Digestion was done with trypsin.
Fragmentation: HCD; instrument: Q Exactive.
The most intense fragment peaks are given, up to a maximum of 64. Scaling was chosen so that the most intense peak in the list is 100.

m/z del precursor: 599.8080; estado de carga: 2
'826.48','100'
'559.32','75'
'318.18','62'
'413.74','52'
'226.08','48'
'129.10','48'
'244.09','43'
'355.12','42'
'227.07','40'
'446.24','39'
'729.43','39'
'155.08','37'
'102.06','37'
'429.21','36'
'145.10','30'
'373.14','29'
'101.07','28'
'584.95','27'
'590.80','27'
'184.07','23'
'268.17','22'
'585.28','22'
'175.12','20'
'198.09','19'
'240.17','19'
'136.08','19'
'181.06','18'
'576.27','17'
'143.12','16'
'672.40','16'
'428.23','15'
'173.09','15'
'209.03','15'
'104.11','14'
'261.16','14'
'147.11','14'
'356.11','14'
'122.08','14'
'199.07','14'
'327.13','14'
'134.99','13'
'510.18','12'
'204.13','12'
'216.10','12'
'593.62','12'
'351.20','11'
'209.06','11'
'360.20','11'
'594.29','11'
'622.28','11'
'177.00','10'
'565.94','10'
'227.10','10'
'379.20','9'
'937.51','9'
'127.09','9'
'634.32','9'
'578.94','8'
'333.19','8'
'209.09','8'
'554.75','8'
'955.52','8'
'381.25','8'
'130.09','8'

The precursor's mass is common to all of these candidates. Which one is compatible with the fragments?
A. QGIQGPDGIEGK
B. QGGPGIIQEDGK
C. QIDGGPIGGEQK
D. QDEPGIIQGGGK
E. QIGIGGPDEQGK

D. Match counts for b and y ions: 2 for A, 2 for B, 1 for C, 13 for D and 2 for E.

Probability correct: 99%
Identified fragments: {"y1": 147.11, "y2": 204.13, "y3": 261.16, "y4": 318.18, "y5": 446.24, "y6": 559.32, "y7": 672.40, "y8": 729.43, "y9": 826.48, "y9^2": 413.74, "y10": 955.52, "b2": 244.09, "b3": 373.14, "y1-H2O": 129.10, "y1-NH3": 130.09, "y5-NH3": 429.21, "y10-H2O": 937.51, "b2-H2O": 226.08, "b2-NH3": 227.07, "b3-H2O": 355.12, "b3-NH3": 356.11, "b5-NH3": 510.18, "b6-H2O": 622.28, "a1": 101.07, "a2": 216.10, "precursor-H2O^2": 590.80, "int. PG-CO": 127.09, "int. PG": 155.08, "int. EP-H2O": 209.09, "int. EP": 227.10, "int. PGI": 268.17, "int. PGII": 381.25, "immonium E": 102.06}